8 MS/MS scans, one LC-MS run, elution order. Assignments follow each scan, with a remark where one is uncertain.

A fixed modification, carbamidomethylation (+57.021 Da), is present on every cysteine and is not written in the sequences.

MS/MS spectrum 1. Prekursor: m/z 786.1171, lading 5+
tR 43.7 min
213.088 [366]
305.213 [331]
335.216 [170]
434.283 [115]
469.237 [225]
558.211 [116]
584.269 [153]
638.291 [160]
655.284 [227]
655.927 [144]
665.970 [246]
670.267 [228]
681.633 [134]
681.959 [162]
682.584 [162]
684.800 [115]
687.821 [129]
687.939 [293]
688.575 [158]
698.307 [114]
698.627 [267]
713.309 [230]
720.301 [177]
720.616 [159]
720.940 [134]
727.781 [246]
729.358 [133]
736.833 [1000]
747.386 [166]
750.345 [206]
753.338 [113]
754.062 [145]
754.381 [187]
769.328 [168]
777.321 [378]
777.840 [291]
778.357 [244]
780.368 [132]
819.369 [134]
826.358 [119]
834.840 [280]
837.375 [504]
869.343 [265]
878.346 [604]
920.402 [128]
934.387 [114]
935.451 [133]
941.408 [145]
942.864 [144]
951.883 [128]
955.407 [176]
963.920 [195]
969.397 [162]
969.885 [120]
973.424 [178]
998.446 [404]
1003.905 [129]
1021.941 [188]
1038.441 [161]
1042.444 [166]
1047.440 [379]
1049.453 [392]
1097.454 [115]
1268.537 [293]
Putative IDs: {"GSQEHVDSQEK[Label:2H(4)]APET[Phospho]DDSFSDVDCHSNQEDTGCK[Label:2H(4)]": 0.55, "GSQEHVDS[Phospho]QEK[Label:2H(4)]APETDDSFSDVDCHSNQEDTGCK[Label:2H(4)]": 0.25, "GSQEHVDSQEK[Label:2H(4)]APETDDS[Phospho]FSDVDCHSNQEDTGCK[Label:2H(4)]": 0.05}
Matched peaks for the leading candidate:
213.088 [366] = ?
305.213 [331] = ?
335.216 [170] = ?
434.283 [115] = ?
469.237 [225] = y4
558.211 [116] = ?
584.269 [153] = y5
638.291 [160] = b6
655.284 [227] = ?
655.927 [144] = ?
665.970 [246] = ?
670.267 [228] = y11²⁺
681.633 [134] = ?
681.959 [162] = ?
682.584 [162] = ?
684.800 [115] = ?
687.821 [129] = ?
687.939 [293] = ?
688.575 [158] = ?
698.307 [114] = ?
698.627 [267] = ?
713.309 [230] = y6
720.301 [177] = ?
720.616 [159] = ?
720.940 [134] = ?
727.781 [246] = y12²⁺
729.358 [133] = ?
736.833 [1000] = ?
747.386 [166] = ?
750.345 [206] = ?
753.338 [113] = ?
754.062 [145] = ?
754.381 [187] = ?
769.328 [168] = ?
777.321 [378] = y13²⁺
777.840 [291] = ?
778.357 [244] = ?
780.368 [132] = ?
819.369 [134] = ?
826.358 [119] = ?
834.840 [280] = y14²⁺
837.375 [504] = ?
869.343 [265] = y15-H2O²⁺
878.346 [604] = y15²⁺
920.402 [128] = b17-H3PO4²⁺
934.387 [114] = ?
935.451 [133] = ?
941.408 [145] = ?
942.864 [144] = y16-H2O²⁺
951.883 [128] = y16²⁺
955.407 [176] = y8
963.920 [195] = b18-H3PO4²⁺
969.397 [162] = b17²⁺
969.885 [120] = ?
973.424 [178] = ?
998.446 [404] = ?
1003.905 [129] = b18-H2O²⁺
1021.941 [188] = ?
1038.441 [161] = ?
1042.444 [166] = y9
1047.440 [379] = ?
1049.453 [392] = ?
1097.454 [115] = b10
1268.537 [293] = ?

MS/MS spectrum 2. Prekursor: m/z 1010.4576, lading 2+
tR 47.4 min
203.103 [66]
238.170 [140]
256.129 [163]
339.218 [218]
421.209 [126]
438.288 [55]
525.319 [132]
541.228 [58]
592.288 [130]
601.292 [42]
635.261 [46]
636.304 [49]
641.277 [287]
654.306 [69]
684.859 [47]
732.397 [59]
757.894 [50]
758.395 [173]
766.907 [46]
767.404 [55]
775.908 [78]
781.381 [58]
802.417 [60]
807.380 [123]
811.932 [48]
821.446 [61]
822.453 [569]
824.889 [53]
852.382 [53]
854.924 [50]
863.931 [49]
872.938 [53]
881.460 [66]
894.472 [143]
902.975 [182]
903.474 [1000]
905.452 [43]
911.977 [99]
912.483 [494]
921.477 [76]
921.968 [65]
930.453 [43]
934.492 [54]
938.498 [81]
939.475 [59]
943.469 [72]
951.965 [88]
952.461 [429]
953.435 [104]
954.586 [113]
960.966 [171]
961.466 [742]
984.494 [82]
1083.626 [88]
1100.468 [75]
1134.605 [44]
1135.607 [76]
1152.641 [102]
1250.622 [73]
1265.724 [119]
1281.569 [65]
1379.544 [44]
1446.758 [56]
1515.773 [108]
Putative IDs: {"TTASS[Phospho]ELS[Phospho]EK[Label:2H(4)]PAESVTSK[Label:2H(4)]": 0.70, "TTAS[Phospho]SELS[Phospho]EK[Label:2H(4)]PAESVTSK[Label:2H(4)]": 0.20}
Matched peaks for the leading candidate:
203.103 [66] = b2
238.170 [140] = y2
256.129 [163] = b3-H2O
339.218 [218] = y3
421.209 [126] = ?
438.288 [55] = y4
525.319 [132] = y5
541.228 [58] = ?
592.288 [130] = ?
601.292 [42] = ?
635.261 [46] = ?
636.304 [49] = ?
641.277 [287] = ?
654.306 [69] = ?
684.859 [47] = ?
732.397 [59] = ?
757.894 [50] = ?
758.395 [173] = ?
766.907 [46] = ?
767.404 [55] = ?
775.908 [78] = ?
781.381 [58] = y14-H3PO4²⁺
802.417 [60] = ?
807.380 [123] = ?
811.932 [48] = ?
821.446 [61] = ?
822.453 [569] = y8
824.889 [53] = ?
852.382 [53] = ?
854.924 [50] = ?
863.931 [49] = ?
872.938 [53] = ?
881.460 [66] = ?
894.472 [143] = ?
902.975 [182] = ?
903.474 [1000] = ?
905.452 [43] = ?
911.977 [99] = ?
912.483 [494] = ?
921.477 [76] = ?
921.968 [65] = ?
930.453 [43] = ?
934.492 [54] = ?
938.498 [81] = ?
939.475 [59] = ?
943.469 [72] = ?
951.965 [88] = ?
952.461 [429] = ?
953.435 [104] = ?
954.586 [113] = ?
960.966 [171] = ?
961.466 [742] = parent-H3PO4²⁺
984.494 [82] = ?
1083.626 [88] = y10
1100.468 [75] = ?
1134.605 [44] = ?
1135.607 [76] = ?
1152.641 [102] = y11-H3PO4
1250.622 [73] = y11
1265.724 [119] = y12-H3PO4
1281.569 [65] = ?
1379.544 [44] = ?
1446.758 [56] = ?
1515.773 [108] = ?

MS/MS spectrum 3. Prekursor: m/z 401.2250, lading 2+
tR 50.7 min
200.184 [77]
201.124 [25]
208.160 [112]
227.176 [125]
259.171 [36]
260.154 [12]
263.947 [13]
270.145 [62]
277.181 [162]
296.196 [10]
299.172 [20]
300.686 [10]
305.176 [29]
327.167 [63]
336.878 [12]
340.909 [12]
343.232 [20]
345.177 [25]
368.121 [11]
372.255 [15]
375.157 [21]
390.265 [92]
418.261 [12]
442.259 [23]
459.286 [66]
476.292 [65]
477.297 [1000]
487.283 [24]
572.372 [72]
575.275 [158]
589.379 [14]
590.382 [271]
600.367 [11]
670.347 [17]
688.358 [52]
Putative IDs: {"LLSIS[Phospho]GK[Label:2H(4)]": 0.70, "LLSLS[Phospho]GK[Label:2H(4)]": 0.20}
Matched peaks for the leading candidate:
200.184 [77] = ?
201.124 [25] = int(LS)
208.160 [112] = y2
227.176 [125] = b2
259.171 [36] = ?
260.154 [12] = ?
263.947 [13] = ?
270.145 [62] = ?
277.181 [162] = y3-H3PO4
296.196 [10] = b3-H2O
299.172 [20] = ?
300.686 [10] = ?
305.176 [29] = ?
327.167 [63] = ?
336.878 [12] = ?
340.909 [12] = ?
343.232 [20] = ?
345.177 [25] = ?
368.121 [11] = int(SIS[Phospho])
372.255 [15] = ?
375.157 [21] = y3
390.265 [92] = y4-H3PO4
418.261 [12] = ?
442.259 [23] = ?
459.286 [66] = ?
476.292 [65] = ?
477.297 [1000] = y5-H3PO4
487.283 [24] = ?
572.372 [72] = ?
575.275 [158] = y5
589.379 [14] = ?
590.382 [271] = y6-H3PO4
600.367 [11] = ?
670.347 [17] = y6-H2O
688.358 [52] = y6

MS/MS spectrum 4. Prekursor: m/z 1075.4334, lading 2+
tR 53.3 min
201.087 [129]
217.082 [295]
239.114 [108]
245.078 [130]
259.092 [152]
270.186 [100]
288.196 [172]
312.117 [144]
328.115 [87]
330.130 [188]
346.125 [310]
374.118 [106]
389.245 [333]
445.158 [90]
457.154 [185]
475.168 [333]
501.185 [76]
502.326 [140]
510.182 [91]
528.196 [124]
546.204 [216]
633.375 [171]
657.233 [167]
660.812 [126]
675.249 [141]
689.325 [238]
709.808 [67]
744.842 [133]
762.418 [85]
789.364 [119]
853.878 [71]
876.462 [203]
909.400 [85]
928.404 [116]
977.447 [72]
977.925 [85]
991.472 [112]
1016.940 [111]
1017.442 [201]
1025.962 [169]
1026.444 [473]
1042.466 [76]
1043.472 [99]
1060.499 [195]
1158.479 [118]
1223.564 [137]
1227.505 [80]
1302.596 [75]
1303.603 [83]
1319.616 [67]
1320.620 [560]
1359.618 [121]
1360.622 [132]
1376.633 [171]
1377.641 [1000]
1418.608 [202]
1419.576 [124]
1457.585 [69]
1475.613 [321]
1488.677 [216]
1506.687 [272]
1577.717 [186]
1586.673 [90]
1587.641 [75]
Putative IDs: {"TDEEAEGPYS[Phospho]DNEMLTHK[Label:2H(4)]": 0.99}
Calculated mass: 2148.8497 Da | Explained intensity: 78% | Bond coverage: 14 of 17 | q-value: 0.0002
Matched peaks:
201.087 [129] = int(EA)
217.082 [295] = b2
239.114 [108] = int(TH)
245.078 [130] = int(DE)
259.092 [152] = int(EE)
270.186 [100] = y2-H2O
288.196 [172] = y2
312.117 [144] = int(EEA-H2O)
328.115 [87] = b3-H2O
330.130 [188] = int(EEA)
346.125 [310] = b3
374.118 [106] = int(DEE)
389.245 [333] = y3
445.158 [90] = int(DEEA)
457.154 [185] = b4-H2O
475.168 [333] = b4
501.185 [76] = ?
502.326 [140] = y4
510.182 [91] = ?
528.196 [124] = b5-H2O
546.204 [216] = b5
633.375 [171] = y5
657.233 [167] = b6-H2O
660.812 [126] = y11-H3PO4²⁺
675.249 [141] = b6
689.325 [238] = y12-H3PO4²⁺
709.808 [67] = y11²⁺
744.842 [133] = ?
762.418 [85] = y6
789.364 [119] = y14-H3PO4²⁺
853.878 [71] = y15-H3PO4²⁺
876.462 [203] = y7
909.400 [85] = ?
928.404 [116] = ?
977.447 [72] = ?
977.925 [85] = ?
991.472 [112] = y8
1016.940 [111] = ?
1017.442 [201] = ?
1025.962 [169] = ?
1026.444 [473] = parent-H3PO4²⁺
1042.466 [76] = ?
1043.472 [99] = ?
1060.499 [195] = y9-H3PO4
1158.479 [118] = y9
1223.564 [137] = y10-H3PO4
1227.505 [80] = ?
1302.596 [75] = ?
1303.603 [83] = ?
1319.616 [67] = ?
1320.620 [560] = y11-H3PO4
1359.618 [121] = ?
1360.622 [132] = ?
1376.633 [171] = ?
1377.641 [1000] = y12-H3PO4
1418.608 [202] = y11
1419.576 [124] = ?
1457.585 [69] = y12-H2O
1475.613 [321] = y12
1488.677 [216] = ?
1506.687 [272] = y13-H3PO4
1577.717 [186] = y14-H3PO4
1586.673 [90] = y13-H2O
1587.641 [75] = y13-NH3

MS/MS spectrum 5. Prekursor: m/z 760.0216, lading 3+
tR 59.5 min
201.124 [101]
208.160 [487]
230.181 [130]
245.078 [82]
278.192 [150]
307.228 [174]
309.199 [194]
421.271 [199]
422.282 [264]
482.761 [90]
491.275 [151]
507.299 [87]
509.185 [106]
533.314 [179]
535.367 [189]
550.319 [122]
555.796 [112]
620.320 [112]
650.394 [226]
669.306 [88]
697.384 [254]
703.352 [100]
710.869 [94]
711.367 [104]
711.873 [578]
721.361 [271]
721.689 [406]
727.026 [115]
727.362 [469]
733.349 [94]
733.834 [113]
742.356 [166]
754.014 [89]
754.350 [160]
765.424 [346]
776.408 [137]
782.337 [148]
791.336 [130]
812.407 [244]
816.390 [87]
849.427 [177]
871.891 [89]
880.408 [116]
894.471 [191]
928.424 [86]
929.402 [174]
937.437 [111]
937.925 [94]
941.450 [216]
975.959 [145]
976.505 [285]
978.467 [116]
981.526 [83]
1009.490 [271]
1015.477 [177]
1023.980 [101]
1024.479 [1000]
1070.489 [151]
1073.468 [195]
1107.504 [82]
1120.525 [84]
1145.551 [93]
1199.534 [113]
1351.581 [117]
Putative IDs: {"K[Label:2H(4)]PYR[Label:13C(6)]IES[Phospho]DEEEDFENVGK[Label:2H(4)]": 0.99}
Calculated mass: 2277.0385 Da | Explained intensity: 51% | Bond coverage: 11 of 17 | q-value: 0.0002
Matched peaks:
201.124 [101] = ?
208.160 [487] = y2
230.181 [130] = b2
245.078 [82] = int(DE)
278.192 [150] = ?
307.228 [174] = y3
309.199 [194] = ?
421.271 [199] = y4
422.282 [264] = ?
482.761 [90] = ?
491.275 [151] = b8-H3PO4²⁺
507.299 [87] = ?
509.185 [106] = ?
533.314 [179] = ?
535.367 [189] = ?
550.319 [122] = y5
555.796 [112] = b9-H3PO4²⁺
620.320 [112] = b10-H3PO4²⁺
650.394 [226] = ?
669.306 [88] = b10²⁺
697.384 [254] = y6
703.352 [100] = ?
710.869 [94] = ?
711.367 [104] = ?
711.873 [578] = ?
721.361 [271] = ?
721.689 [406] = ?
727.026 [115] = ?
727.362 [469] = parent-H3PO4³⁺
733.349 [94] = ?
733.834 [113] = b11²⁺
742.356 [166] = b12-H3PO4²⁺
754.014 [89] = parent-H2O³⁺
754.350 [160] = parent-NH3³⁺
765.424 [346] = ?
776.408 [137] = ?
782.337 [148] = b12-H2O²⁺
791.336 [130] = b12²⁺
812.407 [244] = y7
816.390 [87] = ?
849.427 [177] = ?
871.891 [89] = ?
880.408 [116] = b14-H3PO4²⁺
894.471 [191] = ?
928.424 [86] = ?
929.402 [174] = b14²⁺
937.437 [111] = b15-H3PO4²⁺
937.925 [94] = ?
941.450 [216] = y8
975.959 [145] = y16-H3PO4²⁺
976.505 [285] = ?
978.467 [116] = ?
981.526 [83] = b8-H3PO4
1009.490 [271] = ?
1015.477 [177] = b17-H3PO4²⁺
1023.980 [101] = ?
1024.479 [1000] = y17-H3PO4²⁺
1070.489 [151] = y9
1073.468 [195] = y17²⁺
1107.504 [82] = ?
1120.525 [84] = ?
1145.551 [93] = ?
1199.534 [113] = y10
1351.581 [117] = ?

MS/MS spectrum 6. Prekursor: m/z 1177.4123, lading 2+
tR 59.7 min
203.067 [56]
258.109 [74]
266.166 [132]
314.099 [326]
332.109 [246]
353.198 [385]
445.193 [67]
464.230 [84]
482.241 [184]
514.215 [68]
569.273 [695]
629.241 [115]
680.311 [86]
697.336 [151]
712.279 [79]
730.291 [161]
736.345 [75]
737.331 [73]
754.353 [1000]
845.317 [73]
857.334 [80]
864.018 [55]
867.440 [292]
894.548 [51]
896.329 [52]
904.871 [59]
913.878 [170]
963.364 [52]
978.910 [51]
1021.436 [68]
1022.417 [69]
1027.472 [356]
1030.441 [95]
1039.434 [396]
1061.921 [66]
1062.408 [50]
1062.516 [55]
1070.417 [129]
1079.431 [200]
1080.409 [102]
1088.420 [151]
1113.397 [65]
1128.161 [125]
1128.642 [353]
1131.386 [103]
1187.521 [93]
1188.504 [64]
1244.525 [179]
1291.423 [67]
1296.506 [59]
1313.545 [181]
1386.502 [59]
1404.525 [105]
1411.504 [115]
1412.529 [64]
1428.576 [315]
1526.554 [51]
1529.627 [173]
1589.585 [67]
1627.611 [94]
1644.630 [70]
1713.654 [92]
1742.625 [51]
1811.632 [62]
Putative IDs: {"DSELS[Phospho]DTDS[Phospho]GCCLGQSESDK[Label:2H(4)]": 0.99}
Calculated mass: 2352.7950 Da | Explained intensity: 62% | Bond coverage: 15 of 19 | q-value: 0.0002
Matched peaks:
203.067 [56] = b2
258.109 [74] = ?
266.166 [132] = y2
314.099 [326] = b3-H2O
332.109 [246] = b3
353.198 [385] = y3
445.193 [67] = b4
464.230 [84] = y4-H2O
482.241 [184] = y4
514.215 [68] = b5-H3PO4
569.273 [695] = y5
629.241 [115] = b6-H3PO4
680.311 [86] = y6-NH3
697.336 [151] = y6
712.279 [79] = ?
730.291 [161] = b7-H3PO4
736.345 [75] = y7-H2O
737.331 [73] = y7-NH3
754.353 [1000] = y7
845.317 [73] = b8-H3PO4
857.334 [80] = ?
864.018 [55] = ?
867.440 [292] = y8
894.548 [51] = ?
896.329 [52] = ?
904.871 [59] = ?
913.878 [170] = ?
963.364 [52] = ?
978.910 [51] = ?
1021.436 [68] = ?
1022.417 [69] = ?
1027.472 [356] = y9
1030.441 [95] = ?
1039.434 [396] = ?
1061.921 [66] = ?
1062.408 [50] = ?
1062.516 [55] = ?
1070.417 [129] = ?
1079.431 [200] = ?
1080.409 [102] = ?
1088.420 [151] = ?
1113.397 [65] = ?
1128.161 [125] = ?
1128.642 [353] = ?
1131.386 [103] = ?
1187.521 [93] = ?
1188.504 [64] = ?
1244.525 [179] = y11
1291.423 [67] = ?
1296.506 [59] = ?
1313.545 [181] = y12-H3PO4
1386.502 [59] = ?
1404.525 [105] = ?
1411.504 [115] = ?
1412.529 [64] = ?
1428.576 [315] = y13-H3PO4
1526.554 [51] = y13
1529.627 [173] = y14-H3PO4
1589.585 [67] = ?
1627.611 [94] = y14
1644.630 [70] = y15-H3PO4
1713.654 [92] = ?
1742.625 [51] = y15
1811.632 [62] = y16-H3PO4

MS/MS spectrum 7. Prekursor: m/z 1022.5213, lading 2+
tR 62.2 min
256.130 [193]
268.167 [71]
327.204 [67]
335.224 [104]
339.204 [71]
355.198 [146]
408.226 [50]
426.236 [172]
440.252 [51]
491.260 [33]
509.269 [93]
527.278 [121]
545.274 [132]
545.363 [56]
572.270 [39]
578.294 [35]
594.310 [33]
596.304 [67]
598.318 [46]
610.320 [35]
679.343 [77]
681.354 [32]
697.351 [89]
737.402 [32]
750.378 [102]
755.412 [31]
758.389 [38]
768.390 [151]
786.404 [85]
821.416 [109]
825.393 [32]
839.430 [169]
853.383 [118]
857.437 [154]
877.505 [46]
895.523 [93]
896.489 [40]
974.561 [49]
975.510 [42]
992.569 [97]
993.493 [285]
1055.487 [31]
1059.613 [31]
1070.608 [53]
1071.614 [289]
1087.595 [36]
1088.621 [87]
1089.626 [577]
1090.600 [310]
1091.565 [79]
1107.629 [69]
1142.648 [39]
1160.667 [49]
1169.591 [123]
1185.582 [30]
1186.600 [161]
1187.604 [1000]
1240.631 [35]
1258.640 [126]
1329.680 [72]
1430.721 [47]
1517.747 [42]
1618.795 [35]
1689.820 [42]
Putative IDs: {"SPAVATSTAAPPPPSS[Phospho]PLPSK[Label:2H(4)]": 0.80, "SPAVATSTAAPPPPS[Phospho]SPLPSK[Label:2H(4)]": 0.20}
Matched peaks for the leading candidate:
256.130 [193] = b3
268.167 [71] = int(PAV)
327.204 [67] = a4
335.224 [104] = y3
339.204 [71] = int(PAVA)
355.198 [146] = b4
408.226 [50] = b5-H2O
426.236 [172] = b5
440.252 [51] = int(PAVAT)
491.260 [33] = ?
509.269 [93] = b6-H2O
527.278 [121] = b6
545.274 [132] = ?
545.363 [56] = y5
572.270 [39] = ?
578.294 [35] = ?
594.310 [33] = y11²⁺
596.304 [67] = b7-H2O
598.318 [46] = ?
610.320 [35] = ?
679.343 [77] = ?
681.354 [32] = ?
697.351 [89] = b8-H2O
737.402 [32] = ?
750.378 [102] = y15-H2O²⁺
755.412 [31] = ?
758.389 [38] = ?
768.390 [151] = b9-H2O
786.404 [85] = b9
821.416 [109] = ?
825.393 [32] = ?
839.430 [169] = b10-H2O
853.383 [118] = ?
857.437 [154] = b10
877.505 [46] = ?
895.523 [93] = y9-H3PO4
896.489 [40] = ?
974.561 [49] = ?
975.510 [42] = ?
992.569 [97] = y10-H3PO4
993.493 [285] = y9
1055.487 [31] = ?
1059.613 [31] = ?
1070.608 [53] = ?
1071.614 [289] = ?
1087.595 [36] = ?
1088.621 [87] = ?
1089.626 [577] = y11-H3PO4
1090.600 [310] = ?
1091.565 [79] = ?
1107.629 [69] = ?
1142.648 [39] = ?
1160.667 [49] = y12-H3PO4
1169.591 [123] = y11-H2O
1185.582 [30] = ?
1186.600 [161] = ?
1187.604 [1000] = y11
1240.631 [35] = y12-H2O
1258.640 [126] = y12
1329.680 [72] = y13
1430.721 [47] = y14
1517.747 [42] = y15
1618.795 [35] = y16
1689.820 [42] = y17

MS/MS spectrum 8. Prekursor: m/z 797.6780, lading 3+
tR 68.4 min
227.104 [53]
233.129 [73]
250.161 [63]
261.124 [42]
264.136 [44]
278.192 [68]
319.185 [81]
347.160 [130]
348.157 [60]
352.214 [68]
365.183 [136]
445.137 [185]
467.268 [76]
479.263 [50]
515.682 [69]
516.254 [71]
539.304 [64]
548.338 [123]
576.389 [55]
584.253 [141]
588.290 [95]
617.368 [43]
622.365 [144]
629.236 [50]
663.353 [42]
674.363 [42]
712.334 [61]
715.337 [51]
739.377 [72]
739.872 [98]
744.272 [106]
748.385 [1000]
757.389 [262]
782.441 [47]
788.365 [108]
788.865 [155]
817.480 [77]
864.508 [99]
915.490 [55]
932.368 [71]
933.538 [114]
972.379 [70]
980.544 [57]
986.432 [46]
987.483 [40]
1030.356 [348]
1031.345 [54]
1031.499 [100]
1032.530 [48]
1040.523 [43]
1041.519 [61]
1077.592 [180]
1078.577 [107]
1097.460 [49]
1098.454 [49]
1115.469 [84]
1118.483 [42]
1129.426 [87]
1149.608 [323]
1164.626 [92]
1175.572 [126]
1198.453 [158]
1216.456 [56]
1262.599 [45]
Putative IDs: {"R[Label:13C(6)]SS[Phospho]PDDGNDVSPYSLS[Phospho]PVSNK[Label:2H(4)]": 0.90, "R[Label:13C(6)]S[Phospho]SPDDGNDVSPYSLS[Phospho]PVSNK[Label:2H(4)]": 0.05}
Calculated mass: 2390.0074 Da | Explained intensity: 32% | Bond coverage: 9 of 20 | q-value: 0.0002
Matched peaks for the leading candidate:
227.104 [53] = ?
233.129 [73] = ?
250.161 [63] = b2
261.124 [42] = ?
264.136 [44] = ?
278.192 [68] = ?
319.185 [81] = b3-H3PO4
347.160 [130] = ?
348.157 [60] = int(SPY)
352.214 [68] = y3
365.183 [136] = ?
445.137 [185] = ?
467.268 [76] = ?
479.263 [50] = ?
515.682 [69] = b9²⁺
516.254 [71] = ?
539.304 [64] = y10-H3PO4²⁺
548.338 [123] = y5
576.389 [55] = ?
584.253 [141] = ?
588.290 [95] = y10²⁺
617.368 [43] = ?
622.365 [144] = ?
629.236 [50] = b5
663.353 [42] = ?
674.363 [42] = ?
712.334 [61] = ?
715.337 [51] = y6
739.377 [72] = ?
739.872 [98] = ?
744.272 [106] = b6
748.385 [1000] = ?
757.389 [262] = ?
782.441 [47] = ?
788.365 [108] = ?
788.865 [155] = ?
817.480 [77] = y8-H3PO4
864.508 [99] = ?
915.490 [55] = ?
932.368 [71] = b9-H3PO4
933.538 [114] = ?
972.379 [70] = ?
980.544 [57] = y9-H3PO4
986.432 [46] = ?
987.483 [40] = ?
1030.356 [348] = b9
1031.345 [54] = ?
1031.499 [100] = ?
1032.530 [48] = ?
1040.523 [43] = ?
1041.519 [61] = ?
1077.592 [180] = y10-H3PO4
1078.577 [107] = ?
1097.460 [49] = ?
1098.454 [49] = ?
1115.469 [84] = ?
1118.483 [42] = b11-H3PO4
1129.426 [87] = b10
1149.608 [323] = ?
1164.626 [92] = y11-H3PO4
1175.572 [126] = y10
1198.453 [158] = b11-H2O
1216.456 [56] = b11
1262.599 [45] = y11

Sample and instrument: Sample species: Homo sapiens. The sample: strain: Jurkat (CD22BBz CAR clone) co-incubated with NALM6; material: cells; time: 15 min co-incubation; extract: phosphopeptides (TiO2 and Fe-NTA enrichment); fraction: high pH fraction 6. Protease for the digest: trypsin. Acquisition details: instrument Q Exactive HF-X, fragmentation HCD.